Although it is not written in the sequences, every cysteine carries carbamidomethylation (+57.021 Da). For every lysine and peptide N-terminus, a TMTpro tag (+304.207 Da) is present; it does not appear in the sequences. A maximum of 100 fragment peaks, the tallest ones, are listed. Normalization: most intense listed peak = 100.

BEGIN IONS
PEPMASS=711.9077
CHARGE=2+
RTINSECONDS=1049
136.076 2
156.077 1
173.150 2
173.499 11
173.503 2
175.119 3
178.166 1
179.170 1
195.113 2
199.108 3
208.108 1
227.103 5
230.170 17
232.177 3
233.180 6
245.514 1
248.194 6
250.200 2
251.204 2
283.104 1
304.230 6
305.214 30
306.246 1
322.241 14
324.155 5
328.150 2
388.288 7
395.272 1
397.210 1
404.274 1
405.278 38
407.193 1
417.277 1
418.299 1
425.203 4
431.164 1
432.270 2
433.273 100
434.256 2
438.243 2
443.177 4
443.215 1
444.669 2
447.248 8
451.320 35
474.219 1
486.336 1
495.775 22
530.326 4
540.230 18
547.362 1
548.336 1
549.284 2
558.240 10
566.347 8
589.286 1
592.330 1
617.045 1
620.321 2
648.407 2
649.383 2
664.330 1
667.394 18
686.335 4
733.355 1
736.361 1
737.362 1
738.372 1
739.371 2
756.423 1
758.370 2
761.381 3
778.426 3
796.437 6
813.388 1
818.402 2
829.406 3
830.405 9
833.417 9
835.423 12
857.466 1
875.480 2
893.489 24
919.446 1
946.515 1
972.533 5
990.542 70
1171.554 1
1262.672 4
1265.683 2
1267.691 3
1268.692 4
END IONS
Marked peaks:
* 451.320 = y1 +K
* 566.347 = y2 +D
* 667.394 = y3 +T
* 796.437 = y4 +E
* 893.489 = y5 +P
* 447.248 = y5++
* 990.542 = y6 +P
* 495.775 = y6++
* 433.273 = b1 +Q
* 530.326 = b2 +P
* 756.423 = b4 +PE
* 857.466 = b5 +T
* 548.336 = y2-H2O
* 649.383 = y3-H2O
* 778.426 = y4-H2O
* 875.480 = y5-H2O
* 438.243 = y5-H2O++
* 972.533 = y6-H2O
* 405.278 = a1
* 195.113 = PP internal
* 199.108 = PE-CO internal
* 227.103 = PE internal
* 324.155 = PPE internal
* 328.150 = PET internal
* 425.203 = PPET internal
* 443.177 = PETD internal
* 540.230 = PPETD internal
* 305.214 = intact tag
Sequence: QPPETDK, 0.99
Molecular formula: C50[13C]14H105N11[15N]4O20; Error: -0.2 ppm; Protein match: Protein LYRIC (Mtdh, Q9Z1W6); Residues: 150-156; Species: Rattus norvegicus; Stretches of unproven order: none

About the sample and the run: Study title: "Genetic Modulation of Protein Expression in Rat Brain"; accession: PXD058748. organism=Rattus norvegicus. Conditions of this sample: material: whole brain. Proteolytic enzyme: trypsin. The peptide ions were fragmented by HCD; the mass spectrometer was Orbitrap Fusion.